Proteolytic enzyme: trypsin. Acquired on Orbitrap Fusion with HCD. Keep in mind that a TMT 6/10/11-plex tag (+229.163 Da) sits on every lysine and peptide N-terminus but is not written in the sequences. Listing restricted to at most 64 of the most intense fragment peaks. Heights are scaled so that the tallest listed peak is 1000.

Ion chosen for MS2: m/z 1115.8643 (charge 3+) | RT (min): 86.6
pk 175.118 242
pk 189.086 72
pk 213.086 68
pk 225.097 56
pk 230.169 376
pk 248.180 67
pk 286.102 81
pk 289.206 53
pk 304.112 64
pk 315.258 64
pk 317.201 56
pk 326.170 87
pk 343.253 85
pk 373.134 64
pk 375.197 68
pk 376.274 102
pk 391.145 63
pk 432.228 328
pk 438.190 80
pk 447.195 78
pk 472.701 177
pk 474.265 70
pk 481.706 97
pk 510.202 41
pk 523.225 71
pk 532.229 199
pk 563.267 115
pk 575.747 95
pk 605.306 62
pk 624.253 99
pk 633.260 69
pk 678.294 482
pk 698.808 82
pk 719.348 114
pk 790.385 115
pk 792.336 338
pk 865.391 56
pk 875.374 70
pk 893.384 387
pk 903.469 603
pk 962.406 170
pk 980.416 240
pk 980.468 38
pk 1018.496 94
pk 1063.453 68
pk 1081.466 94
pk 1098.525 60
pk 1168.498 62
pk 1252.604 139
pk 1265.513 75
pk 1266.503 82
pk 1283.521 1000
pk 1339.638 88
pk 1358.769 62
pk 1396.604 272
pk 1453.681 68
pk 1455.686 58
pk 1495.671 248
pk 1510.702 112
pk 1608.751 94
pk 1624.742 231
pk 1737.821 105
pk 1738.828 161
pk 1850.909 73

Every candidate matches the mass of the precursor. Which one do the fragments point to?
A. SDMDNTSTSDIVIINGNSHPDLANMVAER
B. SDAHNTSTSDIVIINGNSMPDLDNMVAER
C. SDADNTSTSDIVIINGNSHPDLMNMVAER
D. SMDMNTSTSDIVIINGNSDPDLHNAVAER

Final answer: A, SDMDNTSTSDIVIINGNSHPDLANMVAER. Counting the matched b and y ions gives 28 for A, 7 for B, 7 for C and 7 for D.

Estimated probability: 99%
What each peak is: [(175.118, "y1"), (189.086, "internal-TS"), (213.086, "internal-PD"), (225.097, "internal-SH"), (230.169, "whole tag"), (286.102, "internal-TSD-H2O"), (289.206, "a1"), (304.112, "internal-TSD"), (317.201, "b1"), (326.170, "internal-PDL"), (375.197, "y3"), (391.145, "internal-STSD"), (432.228, "b2"), (474.265, "y4"), (563.267, "b3"), (605.306, "y5"), (678.294, "b4"), (719.348, "y6"), (790.385, "y7"), (792.336, "b5"), (865.391, "a6"), (875.374, "b6-H2O"), (893.384, "b6"), (903.469, "y8"), (962.406, "b7-H2O"), (980.416, "b7"), (1018.496, "y9"), (1063.453, "b8-H2O"), (1081.466, "b8"), (1098.525, "y10-NH3"), (1168.498, "b9"), (1252.604, "y11"), (1265.513, "b10-H2O"), (1266.503, "b10-NH3"), (1283.521, "b10"), (1339.638, "y12"), (1396.604, "b11"), (1453.681, "y13"), (1495.671, "b12"), (1510.702, "y14"), (1608.751, "b13"), (1624.742, "y15"), (1737.821, "y16"), (1738.828, "y16 isotope"), (1850.909, "y17")]